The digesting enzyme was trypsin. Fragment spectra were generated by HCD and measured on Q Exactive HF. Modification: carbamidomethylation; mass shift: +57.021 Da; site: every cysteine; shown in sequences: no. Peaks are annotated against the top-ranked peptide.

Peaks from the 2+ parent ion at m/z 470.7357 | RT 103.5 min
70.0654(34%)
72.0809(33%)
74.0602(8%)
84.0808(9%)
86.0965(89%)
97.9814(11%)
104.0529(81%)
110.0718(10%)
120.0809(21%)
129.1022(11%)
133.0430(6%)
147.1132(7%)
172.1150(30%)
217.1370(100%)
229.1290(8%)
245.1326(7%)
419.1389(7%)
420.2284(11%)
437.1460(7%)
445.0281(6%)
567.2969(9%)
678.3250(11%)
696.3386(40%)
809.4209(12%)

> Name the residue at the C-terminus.
Residue: lysine (K).

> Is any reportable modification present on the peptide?
Modifications to report: none.

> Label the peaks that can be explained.
147.1132 y(1)
420.2284 y(3)
567.2969 y(4)
696.3386 y(5)
809.4209 y(6)
245.1326 b(2)
129.1022 y(1)-18
678.3250 y(5)-18
217.1370 a(2)
84.0808 imm K-17
86.0965 imm L/I
104.0529 imm M
120.0809 imm F
133.0430 imm C(cam)

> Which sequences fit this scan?
MLEFCLK
ID confidence: very strong